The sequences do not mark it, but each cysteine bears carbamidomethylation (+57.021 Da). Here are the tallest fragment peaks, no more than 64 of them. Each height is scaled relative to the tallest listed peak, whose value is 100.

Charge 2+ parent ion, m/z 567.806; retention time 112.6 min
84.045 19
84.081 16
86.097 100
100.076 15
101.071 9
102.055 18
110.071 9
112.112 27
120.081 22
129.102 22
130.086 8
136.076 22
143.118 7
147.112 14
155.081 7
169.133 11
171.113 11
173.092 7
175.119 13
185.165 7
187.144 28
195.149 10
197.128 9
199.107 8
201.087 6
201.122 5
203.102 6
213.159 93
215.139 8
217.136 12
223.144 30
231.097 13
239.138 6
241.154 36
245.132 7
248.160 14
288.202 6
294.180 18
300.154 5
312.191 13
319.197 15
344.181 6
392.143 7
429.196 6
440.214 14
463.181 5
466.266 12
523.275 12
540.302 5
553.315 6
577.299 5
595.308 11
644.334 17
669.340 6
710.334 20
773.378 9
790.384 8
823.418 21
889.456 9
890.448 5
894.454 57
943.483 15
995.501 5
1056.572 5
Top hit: (+26)-ITALDEFATK - very likely
Modified residues: an acetaldehyde adduct on the N-terminus
Explained intensity: 66%
Backbone bonds with an ion: 9 of 9
Protein: Spectrin alpha chain, non-erythrocytic 1 (Sptan1, P16546)
Measured neutral mass: 1133.597 Da
Peak assignments: immonium L/I (86.097), a2 (213.159), y8 (894.454), b2 (241.154), b2-H2O (223.144), a1 (112.112), y1-H2O (129.102), immonium F (120.081), y7 (823.418), y6 (710.334), immonium E-H2O (84.045), immonium E (102.055), b3-H2O (294.180), immonium K-NH3 (84.081), y3 (319.197), y2 (248.160), y1 (147.112), b3 (312.191), y4 (466.266), y5 (595.308), y1-NH3 (130.086), internal TA (173.092), internal DEF (392.143), internal TA-H2O (155.081), b6 (669.340), internal ALDE (429.196), internal DEFA (463.181), y9 (995.501), y5-H2O (577.299), b5 (540.302), internal ALD (300.154)

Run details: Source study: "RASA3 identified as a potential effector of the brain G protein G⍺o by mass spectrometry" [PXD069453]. Organism: Mus musculus. Experimental condition: material: whole brain lysate immunoprecipitate; treatment: anti-Gαo IP, GDP; dose: 100 µM nucleotide; extract: gel plug in-gel tryptic digest. Protease for the digest: trypsin. Acquired on Q Exactive Plus.